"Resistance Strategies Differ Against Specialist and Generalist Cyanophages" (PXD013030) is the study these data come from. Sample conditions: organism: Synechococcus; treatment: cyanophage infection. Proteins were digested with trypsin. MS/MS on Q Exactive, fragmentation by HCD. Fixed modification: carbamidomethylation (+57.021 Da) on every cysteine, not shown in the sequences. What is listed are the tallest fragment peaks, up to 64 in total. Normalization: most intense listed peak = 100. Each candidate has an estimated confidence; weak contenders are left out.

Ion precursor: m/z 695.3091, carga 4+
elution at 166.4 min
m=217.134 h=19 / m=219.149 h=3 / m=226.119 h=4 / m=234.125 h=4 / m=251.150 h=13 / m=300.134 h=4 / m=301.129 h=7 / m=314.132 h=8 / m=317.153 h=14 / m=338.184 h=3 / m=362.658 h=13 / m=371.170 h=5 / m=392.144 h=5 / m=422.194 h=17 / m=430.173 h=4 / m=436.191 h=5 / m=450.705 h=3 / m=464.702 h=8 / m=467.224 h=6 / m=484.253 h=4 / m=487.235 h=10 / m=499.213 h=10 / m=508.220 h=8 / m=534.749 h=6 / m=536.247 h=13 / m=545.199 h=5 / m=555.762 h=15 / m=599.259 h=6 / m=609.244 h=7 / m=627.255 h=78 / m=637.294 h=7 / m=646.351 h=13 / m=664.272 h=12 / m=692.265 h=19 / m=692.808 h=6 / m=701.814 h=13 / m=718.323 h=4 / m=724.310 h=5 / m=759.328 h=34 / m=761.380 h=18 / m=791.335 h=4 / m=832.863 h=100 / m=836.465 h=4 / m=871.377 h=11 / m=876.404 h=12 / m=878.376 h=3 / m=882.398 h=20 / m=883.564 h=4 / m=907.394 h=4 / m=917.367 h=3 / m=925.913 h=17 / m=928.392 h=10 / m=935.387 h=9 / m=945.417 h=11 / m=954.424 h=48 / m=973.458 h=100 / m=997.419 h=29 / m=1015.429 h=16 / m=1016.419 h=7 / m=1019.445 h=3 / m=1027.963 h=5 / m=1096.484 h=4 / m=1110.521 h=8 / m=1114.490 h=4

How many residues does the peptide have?
Number of residues: 24.

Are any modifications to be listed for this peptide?
Yes, it is modified: deamidation on N17.

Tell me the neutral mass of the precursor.
Subtract 1.00728 from the m/z and multiply the result by 4: 2777.207 Da.

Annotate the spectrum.
* 646.351 = y6
* 761.380 = y7
* 876.404 = y8
* 973.458 = y9
* 487.235 = y9++
* 1110.521 = y10
* 555.762 = y10++
* 637.294 = y11++
* 701.814 = y12++
* 759.328 = y13++
* 832.863 = y14++
* 882.398 = y15++
* 925.913 = y16++
* 954.424 = y17++
* 1027.963 = y18++
* 251.150 = b2
* 338.184 = b3
* 467.224 = b4
* 627.255 = b5
* 314.132 = b5++
* 724.310 = b6
* 362.658 = b6++
* 871.377 = b7
* 436.191 = b7++
* 928.392 = b8
* 464.702 = b8++
* 1015.429 = b9
* 508.220 = b9++
* 1114.490 = b10
* 692.808 = y12-H2O++
* 945.417 = y17-H2O++
* 1019.445 = y18-NH3++
* 609.244 = b5-H2O
* 997.419 = b9-H2O
* 499.213 = b9-H2O++
* 1096.484 = b10-H2O
* 599.259 = a5
* 301.129 = YH internal
* 392.144 = FDE internal
* 430.173 = EYH internal
* 545.199 = DEYH internal

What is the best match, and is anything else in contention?
LHSECPFGSVFDEYHPN[Deamidated]DSAALER
Certainty: 0.99
Competing matches: nothing close

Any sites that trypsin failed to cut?
It has none.

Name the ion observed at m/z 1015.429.
The ion b9 accounts for m/z 1015.429: the first 9 residues (LHSECPFGS), charge 1+.

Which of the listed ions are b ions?
b2, b3, b4, b5, b6, b7, b8, b9 and b10.

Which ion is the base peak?
For m/z 832.863, the assignment is y14++: the last 14 residues (FDEYHPNDSAALER), charge 2+.